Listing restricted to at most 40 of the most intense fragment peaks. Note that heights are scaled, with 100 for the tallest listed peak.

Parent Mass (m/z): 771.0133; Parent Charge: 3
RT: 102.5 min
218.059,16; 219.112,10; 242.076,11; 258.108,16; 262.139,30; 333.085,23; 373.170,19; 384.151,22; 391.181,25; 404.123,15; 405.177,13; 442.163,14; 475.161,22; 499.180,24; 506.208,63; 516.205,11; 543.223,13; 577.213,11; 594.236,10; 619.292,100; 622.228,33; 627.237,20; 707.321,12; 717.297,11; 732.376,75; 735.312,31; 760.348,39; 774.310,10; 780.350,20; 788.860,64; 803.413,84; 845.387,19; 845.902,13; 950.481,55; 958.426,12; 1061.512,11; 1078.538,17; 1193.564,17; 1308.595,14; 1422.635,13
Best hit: GC(cam)DAAFIGPNDDQFAILDEDK - 99%
PTMs: carbamidomethylation on C2; Elemental formula: C99H147N25O37S; Monoisotopic mass: 2310.0110 Da; Bond coverage: 18 of 20; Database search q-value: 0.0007; Precursor neutral mass: 2310.018 Da
Peak labels:
262.139: y2
391.181: y3
506.208: y4
619.292: y5
732.376: y6
803.413: y7
950.481: y8
1078.538: y9
1193.564: y10
1308.595: y11
1422.635: y12
760.348: y13(2+)
788.860: y14(2+)
218.059: b2
333.085: b3
404.123: b4
475.161: b5
622.228: b6
735.312: b7
373.170: y3-18
1061.512: y9-17
780.350: y14-17(2+)
717.297: b7-18
594.236: a6
707.321: a7
219.112: int. AF
258.108: int. DAA
384.151: int. GPND
405.177: int. DAAF

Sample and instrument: The sample was taken from Arabidopsis thaliana. Cleaved with trypsin.